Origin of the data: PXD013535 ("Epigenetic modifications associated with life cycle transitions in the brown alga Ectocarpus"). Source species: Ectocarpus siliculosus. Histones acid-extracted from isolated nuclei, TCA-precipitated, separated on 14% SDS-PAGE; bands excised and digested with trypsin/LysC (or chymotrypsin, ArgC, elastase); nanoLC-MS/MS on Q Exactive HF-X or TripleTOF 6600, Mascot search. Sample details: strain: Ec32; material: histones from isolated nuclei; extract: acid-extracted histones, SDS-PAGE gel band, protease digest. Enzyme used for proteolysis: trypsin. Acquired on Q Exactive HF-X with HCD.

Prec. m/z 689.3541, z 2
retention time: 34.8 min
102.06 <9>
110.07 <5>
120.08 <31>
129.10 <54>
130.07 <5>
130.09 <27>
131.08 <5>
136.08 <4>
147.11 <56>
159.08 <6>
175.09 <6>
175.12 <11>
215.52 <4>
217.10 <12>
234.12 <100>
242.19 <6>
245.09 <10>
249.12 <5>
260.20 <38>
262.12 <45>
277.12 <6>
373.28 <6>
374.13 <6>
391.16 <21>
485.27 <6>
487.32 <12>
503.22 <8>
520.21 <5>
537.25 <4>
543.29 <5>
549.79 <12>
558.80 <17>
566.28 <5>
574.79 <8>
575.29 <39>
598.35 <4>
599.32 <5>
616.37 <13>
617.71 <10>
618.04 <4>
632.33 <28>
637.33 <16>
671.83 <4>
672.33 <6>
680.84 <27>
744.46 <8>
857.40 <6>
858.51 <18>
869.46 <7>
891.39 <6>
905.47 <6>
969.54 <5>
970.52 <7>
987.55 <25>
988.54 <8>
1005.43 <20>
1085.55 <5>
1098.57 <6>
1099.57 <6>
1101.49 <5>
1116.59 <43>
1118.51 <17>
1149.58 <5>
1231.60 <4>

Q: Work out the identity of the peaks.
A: 147.11: y1, 260.20: y2, 373.28: y3, 487.32: y4, 616.37: y5, 744.46: y6, 987.55: y8, 1116.59: y9, 558.80: y9++, 632.33: y10++, 262.12: b2, 391.16: b3, 520.21: b4, 891.39: b7, 1005.43: b8, 503.22: b8++, 1118.51: b9, 1231.60: b10, 129.10: y1-H2O, 130.09: y1-NH3, 242.19: y2-H2O, 598.35: y5-H2O, 969.54: y8-H2O, 970.52: y8-NH3, 485.27: y8-H2O++, 1098.57: y9-H2O, 1099.57: y9-NH3, 549.79: y9-H2O++, 245.09: b2-NH3, 374.13: b3-NH3, 1101.49: b9-NH3, 234.12: a2, 680.84: precursor-NH3++, 249.12: internal-FE-CO, 277.12: internal-FE, 102.06: imm. E, 120.08: imm. F

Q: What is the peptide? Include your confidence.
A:
- NFEENKENILK 99%

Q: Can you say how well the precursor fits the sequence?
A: The deviation from the calculated m/z of 689.3541 is 0.0 ppm.